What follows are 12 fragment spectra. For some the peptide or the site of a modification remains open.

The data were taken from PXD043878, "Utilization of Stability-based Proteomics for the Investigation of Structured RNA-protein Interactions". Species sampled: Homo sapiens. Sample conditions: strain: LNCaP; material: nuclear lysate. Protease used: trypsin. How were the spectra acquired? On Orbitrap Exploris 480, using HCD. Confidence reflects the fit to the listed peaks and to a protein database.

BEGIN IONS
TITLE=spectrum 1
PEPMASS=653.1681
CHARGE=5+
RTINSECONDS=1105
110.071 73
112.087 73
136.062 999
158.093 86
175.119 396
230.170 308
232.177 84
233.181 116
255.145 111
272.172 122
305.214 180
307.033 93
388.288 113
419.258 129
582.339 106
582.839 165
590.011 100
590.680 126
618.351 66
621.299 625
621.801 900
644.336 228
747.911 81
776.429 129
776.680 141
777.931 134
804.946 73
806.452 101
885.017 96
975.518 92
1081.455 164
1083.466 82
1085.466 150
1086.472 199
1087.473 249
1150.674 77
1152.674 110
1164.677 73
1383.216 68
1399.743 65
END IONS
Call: [TMTpro]-NAQK[TMTpro]SNQN[Deamidated]GK[TMTpro]DSK[TMTpro]PSSTPR (prob. 65%) or [TMTpro]-NAQK[TMTpro]SN[Deamidated]QNGK[TMTpro]DSK[TMTpro]PSSTPR (prob. 15%)
The site of the modification is ambiguous.
Ions assigned (best match): {"112.087": "Imm-R-NH3", "158.093": "y1-NH3", "175.119": "y1", "255.145": "y2-NH3", "272.172": "y2", "305.214": "intact tag", "419.258": "b1", "582.339": "y8²⁺", "590.011": "y11³⁺", "618.351": "b3", "644.336": "y6", "747.911": "b8²⁺", "776.429": "b9²⁺"}

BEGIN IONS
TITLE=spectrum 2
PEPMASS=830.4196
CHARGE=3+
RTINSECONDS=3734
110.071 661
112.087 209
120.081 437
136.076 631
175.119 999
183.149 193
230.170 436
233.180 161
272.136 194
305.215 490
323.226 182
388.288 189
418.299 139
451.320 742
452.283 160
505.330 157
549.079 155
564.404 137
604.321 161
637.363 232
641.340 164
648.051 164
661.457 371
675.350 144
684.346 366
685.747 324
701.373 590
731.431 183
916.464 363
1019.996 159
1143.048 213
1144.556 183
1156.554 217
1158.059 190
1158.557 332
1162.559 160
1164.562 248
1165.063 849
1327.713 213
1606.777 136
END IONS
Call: [TMTpro]-FGQAATMEGIGAIGGTPPAFNR with a sodium ion in place of a proton (+21.982 Da) (unlocalised) (prob. 40%)
Ions assigned: {"112.087": "Imm-R-NH3", "120.081": "Imm-F", "175.119": "y1", "272.136": "y2-NH3", "305.215": "intact tag", "452.283": "b1", "604.321": "y5", "637.363": "b3", "684.346": "y6-NH3", "701.373": "y6", "916.464": "y9", "1162.559": "b8", "1327.713": "y14"}

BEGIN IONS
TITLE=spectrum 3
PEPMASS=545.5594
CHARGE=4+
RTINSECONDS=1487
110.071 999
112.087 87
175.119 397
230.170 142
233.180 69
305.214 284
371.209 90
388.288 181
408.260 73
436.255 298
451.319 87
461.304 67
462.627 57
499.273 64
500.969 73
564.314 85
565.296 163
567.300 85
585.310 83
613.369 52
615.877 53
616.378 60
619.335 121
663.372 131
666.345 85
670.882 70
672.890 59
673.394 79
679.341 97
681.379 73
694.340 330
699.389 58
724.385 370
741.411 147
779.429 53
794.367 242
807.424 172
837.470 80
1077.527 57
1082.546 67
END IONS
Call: [TMTpro]-MQN[Deamidated]DVK[TMTpro]LPQGQRR (prob. 75%) or [TMTpro]-MQ[Deamidated]NDVK[TMTpro]LPQGQRR (prob. 25%)
The site of the modification is ambiguous.
Ions assigned (best match): {"112.087": "Imm-R-NH3", "175.119": "y1", "305.214": "intact tag", "371.209": "y6²⁺", "408.260": "a1", "436.255": "b1", "462.627": "y9³⁺", "499.273": "y4-NH3", "500.969": "y10³⁺", "564.314": "b2", "567.300": "int PQGQR", "663.372": "b6²⁺", "679.341": "b3", "724.385": "y6-NH3", "741.411": "y6", "794.367": "b4", "837.470": "y7-NH3"}

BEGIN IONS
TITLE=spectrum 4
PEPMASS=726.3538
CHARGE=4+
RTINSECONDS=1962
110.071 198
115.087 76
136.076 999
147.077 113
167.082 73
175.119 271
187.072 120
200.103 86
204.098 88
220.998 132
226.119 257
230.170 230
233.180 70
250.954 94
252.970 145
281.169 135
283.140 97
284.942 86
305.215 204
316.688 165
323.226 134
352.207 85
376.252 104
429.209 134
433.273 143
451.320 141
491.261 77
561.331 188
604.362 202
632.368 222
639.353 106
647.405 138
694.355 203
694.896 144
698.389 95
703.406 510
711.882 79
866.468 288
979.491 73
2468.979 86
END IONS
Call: [TMTpro]-QQAAYYAQTSPQGM[Oxidation]PQHPPAPQGQ selected as M+1 (prob. 85%)
Mods: a TMTpro tag on the N-terminus and oxidation on M14
Ions assigned: {"110.071": "Imm-H", "136.076": "Imm-Y", "147.077": "y1", "187.072": "y2-NH3", "200.103": "int QA", "204.098": "y2", "226.119": "int PQ", "283.140": "int PQG", "305.215": "intact tag", "429.209": "y4", "433.273": "b1", "491.261": "int PPAPQ", "561.331": "b2", "632.368": "b3", "694.355": "y7", "703.406": "b4", "866.468": "b5"}

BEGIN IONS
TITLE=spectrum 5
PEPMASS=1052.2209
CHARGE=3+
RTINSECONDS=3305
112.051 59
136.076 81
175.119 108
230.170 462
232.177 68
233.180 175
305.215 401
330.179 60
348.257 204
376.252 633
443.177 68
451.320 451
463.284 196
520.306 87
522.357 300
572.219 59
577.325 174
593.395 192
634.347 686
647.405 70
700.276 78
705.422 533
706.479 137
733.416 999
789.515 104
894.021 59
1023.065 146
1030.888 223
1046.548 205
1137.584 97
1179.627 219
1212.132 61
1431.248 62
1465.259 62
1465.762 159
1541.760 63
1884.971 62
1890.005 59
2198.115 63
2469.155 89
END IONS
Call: [TMTpro]-ASGGGVPTDEEQATGLEREIM[Oxidation]LAAK[TMTpro] (prob. 90%)
Mods: a TMTpro tag on the N-terminus, oxidation on M21 and a TMTpro tag on K25
Ions assigned: {"305.215": "intact tag", "348.257": "a1", "376.252": "b1", "443.177": "int PTDE", "451.320": "y1", "463.284": "b2", "520.306": "b3", "522.357": "y2", "572.219": "int PTDEE", "577.325": "b4", "593.395": "y3", "634.347": "b5", "700.276": "int PTDEEQ", "705.422": "a6", "706.479": "y4", "733.416": "b6", "789.515": "y5-CH4SO", "1030.888": "parent-CH4SO³⁺", "1046.548": "b9"}

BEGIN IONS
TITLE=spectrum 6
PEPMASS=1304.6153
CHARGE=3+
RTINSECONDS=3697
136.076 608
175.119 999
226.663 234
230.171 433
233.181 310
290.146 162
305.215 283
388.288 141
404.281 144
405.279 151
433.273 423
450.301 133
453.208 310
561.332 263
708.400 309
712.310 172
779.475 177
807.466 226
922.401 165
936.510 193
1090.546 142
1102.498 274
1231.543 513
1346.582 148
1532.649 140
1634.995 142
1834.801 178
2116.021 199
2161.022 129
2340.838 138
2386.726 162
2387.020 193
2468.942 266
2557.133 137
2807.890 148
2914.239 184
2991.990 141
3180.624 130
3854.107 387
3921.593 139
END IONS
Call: [TMTpro]-QQFVEYDK[TMTpro]NSDDTVTWDEYNIQMYDR selected as M+1 (prob. 75%) or [TMTpro]-QQFVEYDK[TMTpro]N[Deamidated]SDDTVTWDEYNIQMYDR (prob. 25%)
A deamidated peptide is hard to tell from a heavier isotope of the unmodified one.
Ions assigned (best match): {"136.076": "Imm-Y", "175.119": "y1", "290.146": "y2", "305.215": "intact tag", "405.279": "a1", "433.273": "b1", "453.208": "y3", "561.332": "b2", "708.400": "b3", "712.310": "y5", "779.475": "a4", "807.466": "b4", "922.401": "y7-NH3", "936.510": "b5", "1102.498": "y8", "1231.543": "y9", "1532.649": "y11"}

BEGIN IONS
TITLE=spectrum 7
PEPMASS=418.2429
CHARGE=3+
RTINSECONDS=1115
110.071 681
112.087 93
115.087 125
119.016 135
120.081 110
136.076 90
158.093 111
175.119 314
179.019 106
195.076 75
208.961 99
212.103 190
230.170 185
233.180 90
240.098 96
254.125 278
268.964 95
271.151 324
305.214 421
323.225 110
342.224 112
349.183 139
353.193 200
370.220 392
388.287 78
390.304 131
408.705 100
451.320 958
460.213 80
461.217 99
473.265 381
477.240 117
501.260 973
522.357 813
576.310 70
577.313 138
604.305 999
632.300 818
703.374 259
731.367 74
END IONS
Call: NRVMMVAK[TMTpro] (prob. 99%)
Mods: a TMTpro tag on K8
Ions assigned: {"112.087": "Imm-R-NH3", "254.125": "b2-NH3", "271.151": "b2", "305.214": "intact tag", "342.224": "a3", "353.193": "b3-NH3", "370.220": "b3", "451.320": "y1", "473.265": "a4", "501.260": "b4", "522.357": "y2", "604.305": "a5", "632.300": "b5", "703.374": "a6", "731.367": "b6"}

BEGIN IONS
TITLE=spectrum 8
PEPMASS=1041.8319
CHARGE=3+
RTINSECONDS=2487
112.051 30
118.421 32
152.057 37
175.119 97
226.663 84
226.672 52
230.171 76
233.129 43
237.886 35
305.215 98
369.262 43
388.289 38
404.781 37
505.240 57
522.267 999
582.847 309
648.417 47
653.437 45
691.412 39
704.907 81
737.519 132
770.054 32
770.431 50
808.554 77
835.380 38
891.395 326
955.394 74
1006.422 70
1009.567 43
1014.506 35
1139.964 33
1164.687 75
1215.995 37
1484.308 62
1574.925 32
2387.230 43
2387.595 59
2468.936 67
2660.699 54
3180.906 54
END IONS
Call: [TMTpro]-K[TMTpro]APGSDPFMSSGQGPN[Deamidated]GGM[Oxidation]GDPYSR selected as M+1 (prob. 75%) or [TMTpro]-K[TMTpro]APGSDPFMSSGQGPNGGM[Oxidation]GDPYSR selected as M+2 (prob. 10%)
A deamidated peptide is hard to tell from a heavier isotope of the unmodified one.
Ions assigned (best match): {"175.119": "y1", "305.215": "intact tag", "369.262": "b1²⁺", "404.781": "b2²⁺", "505.240": "y4-NH3", "522.267": "y4", "582.847": "b6²⁺", "704.907": "b8²⁺", "737.519": "b1", "770.431": "b9²⁺", "808.554": "b2", "891.395": "y9-CH4SO", "955.394": "y9", "1006.422": "y10-CH4SO", "1164.687": "b6"}

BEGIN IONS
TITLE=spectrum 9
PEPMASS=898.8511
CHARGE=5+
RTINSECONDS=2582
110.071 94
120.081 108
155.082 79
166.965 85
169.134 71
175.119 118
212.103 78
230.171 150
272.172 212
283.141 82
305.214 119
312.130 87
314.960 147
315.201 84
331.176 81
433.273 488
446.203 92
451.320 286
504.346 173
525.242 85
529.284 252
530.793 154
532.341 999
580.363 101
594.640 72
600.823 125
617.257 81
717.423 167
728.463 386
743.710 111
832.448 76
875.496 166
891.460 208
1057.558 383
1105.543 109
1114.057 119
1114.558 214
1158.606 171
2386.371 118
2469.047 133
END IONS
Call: [TMTpro]-QVPVM[Oxidation]QGTGMQGASIQGGSQPGGFSPGQNQVTPQDHEK[TMTpro] selected as M+1 (prob. 85%)
Mods: a TMTpro tag on the N-terminus, oxidation on M5 and a TMTpro tag on K38
Ions assigned: {"110.071": "Imm-H", "120.081": "Imm-F", "155.082": "int PG", "212.103": "int PGG", "283.141": "int QPG", "305.214": "intact tag", "433.273": "b1", "446.203": "int PGGFS", "451.320": "y1", "504.346": "a2", "525.242": "int PGQNQ", "529.284": "y6²⁺", "532.341": "b2", "580.363": "y2", "594.640": "y13³⁺", "717.423": "y3", "728.463": "b4", "832.448": "y4", "875.496": "b5", "891.460": "y13²⁺", "1057.558": "y6", "1105.543": "y18-NH3²⁺", "1114.057": "y18²⁺", "1114.558": "y18²⁺+i", "1158.606": "y7"}

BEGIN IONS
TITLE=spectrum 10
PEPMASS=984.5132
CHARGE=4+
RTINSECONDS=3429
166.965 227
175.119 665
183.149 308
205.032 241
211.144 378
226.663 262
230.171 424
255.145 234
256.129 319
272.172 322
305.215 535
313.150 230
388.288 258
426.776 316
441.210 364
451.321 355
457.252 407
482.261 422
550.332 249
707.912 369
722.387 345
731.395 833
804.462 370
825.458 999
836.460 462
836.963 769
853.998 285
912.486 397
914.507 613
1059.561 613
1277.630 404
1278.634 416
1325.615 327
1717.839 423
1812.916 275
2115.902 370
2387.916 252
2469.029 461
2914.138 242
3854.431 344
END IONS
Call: [TMTpro]-RQPNISVM[Oxidation]QSPLVGVTSTPGTGQSMFSPASIGQPR selected as M+2 (prob. 90%)
Mods: a TMTpro tag on the N-terminus and oxidation on M8
Ions assigned: {"175.119": "y1", "183.149": "int PL-CO", "211.144": "int PL", "255.145": "y2-NH3", "256.129": "int TPG", "272.172": "y2", "305.215": "intact tag", "313.150": "int QSP", "441.210": "int PGTGQ", "457.252": "y4", "550.332": "b7²⁺", "722.387": "b10-H2O²⁺", "731.395": "b10²⁺", "825.458": "y8", "836.460": "b12²⁺", "836.963": "b12²⁺+i", "912.486": "y9", "914.507": "b14²⁺", "1059.561": "y10", "1277.630": "y12", "1278.634": "y12+i", "1717.839": "y17"}

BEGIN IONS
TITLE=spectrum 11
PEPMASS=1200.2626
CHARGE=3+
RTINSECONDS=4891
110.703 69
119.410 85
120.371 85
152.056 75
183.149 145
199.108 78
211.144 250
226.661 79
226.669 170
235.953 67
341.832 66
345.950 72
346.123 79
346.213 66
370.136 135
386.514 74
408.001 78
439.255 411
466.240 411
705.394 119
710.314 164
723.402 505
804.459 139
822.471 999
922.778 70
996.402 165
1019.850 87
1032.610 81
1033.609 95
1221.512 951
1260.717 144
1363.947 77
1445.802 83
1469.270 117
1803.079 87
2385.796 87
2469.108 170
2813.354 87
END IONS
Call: [TMTpro]-TICTVPLIDVIN[Deamidated]GNTYEIIPQGGGDEDGYAR (prob. 75%) or [TMTpro]-TICTVPLIDVINGN[Deamidated]TYEIIPQGGGDEDGYAR (prob. 10%)
Ions assigned (best match): {"183.149": "int PL-CO", "211.144": "int PL", "439.255": "int PLID", "466.240": "y4", "705.394": "b4-H2O", "710.314": "y6", "723.402": "b4", "804.459": "b5-H2O", "822.471": "b5", "996.402": "y10", "1032.610": "b7", "1033.609": "b7+i", "1221.512": "y12", "1260.717": "b9"}

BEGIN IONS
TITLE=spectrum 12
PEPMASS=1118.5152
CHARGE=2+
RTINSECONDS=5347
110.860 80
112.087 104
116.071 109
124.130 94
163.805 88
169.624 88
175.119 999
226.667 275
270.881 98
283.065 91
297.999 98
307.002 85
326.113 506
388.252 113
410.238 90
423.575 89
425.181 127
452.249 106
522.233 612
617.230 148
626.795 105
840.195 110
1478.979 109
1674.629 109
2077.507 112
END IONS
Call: [TMTpro]-M[Oxidation]PWAMIWDFSEPVC[Trioxidation]R (prob. 35%)
Ions assigned: {"112.087": "Imm-R-NH3", "175.119": "y1", "326.113": "y2", "425.181": "y3", "452.249": "b1", "522.233": "y4"}